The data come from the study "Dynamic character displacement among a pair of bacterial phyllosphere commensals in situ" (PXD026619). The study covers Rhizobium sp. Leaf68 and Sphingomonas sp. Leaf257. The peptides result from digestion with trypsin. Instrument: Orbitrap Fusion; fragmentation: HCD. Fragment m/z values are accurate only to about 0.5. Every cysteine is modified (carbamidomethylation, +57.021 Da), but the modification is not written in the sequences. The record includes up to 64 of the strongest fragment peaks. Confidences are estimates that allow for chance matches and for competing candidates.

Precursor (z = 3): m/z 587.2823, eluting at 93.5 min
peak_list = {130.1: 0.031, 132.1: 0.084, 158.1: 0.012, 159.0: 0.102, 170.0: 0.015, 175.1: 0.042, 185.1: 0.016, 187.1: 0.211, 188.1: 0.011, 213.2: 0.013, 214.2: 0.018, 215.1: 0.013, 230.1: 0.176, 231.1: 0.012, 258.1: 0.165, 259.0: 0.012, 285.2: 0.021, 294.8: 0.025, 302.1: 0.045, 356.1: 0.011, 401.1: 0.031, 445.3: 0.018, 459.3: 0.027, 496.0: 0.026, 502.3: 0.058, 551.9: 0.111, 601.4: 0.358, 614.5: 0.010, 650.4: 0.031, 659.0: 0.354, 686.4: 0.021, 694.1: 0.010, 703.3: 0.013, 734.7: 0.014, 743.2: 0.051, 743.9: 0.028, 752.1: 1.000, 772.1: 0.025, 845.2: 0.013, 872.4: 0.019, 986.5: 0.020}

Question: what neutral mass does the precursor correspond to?
1758.825 Da, where the mass equals 3 times (m/z − 1.00728).

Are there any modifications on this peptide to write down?
No modifications to list.

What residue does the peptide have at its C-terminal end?
That is arginine (R).

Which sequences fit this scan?
* AWWDVVNWDEAGRR (near certain, 99%)

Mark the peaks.
159.0 [immonium W], 175.1 [y(1)+], 230.1 [a(2)+ or y(4)++], 258.1 [b(2)+], 294.8 [y(5)++], 459.3 [y(4)+], 502.3 [y(8)++], 551.9 [y(9)++], 601.4 [y(10)++], 659.0 [y(11)++], 686.4 [y(6)-NH3+], 752.1 [y(12)++], 986.5 [y(8)-NH3+]

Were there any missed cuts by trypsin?
Cleavage was missed after R13, for a total of 1.

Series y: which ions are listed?
y1, y4, y5, y8, y9, y10, y11 and y12.

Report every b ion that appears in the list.
b2.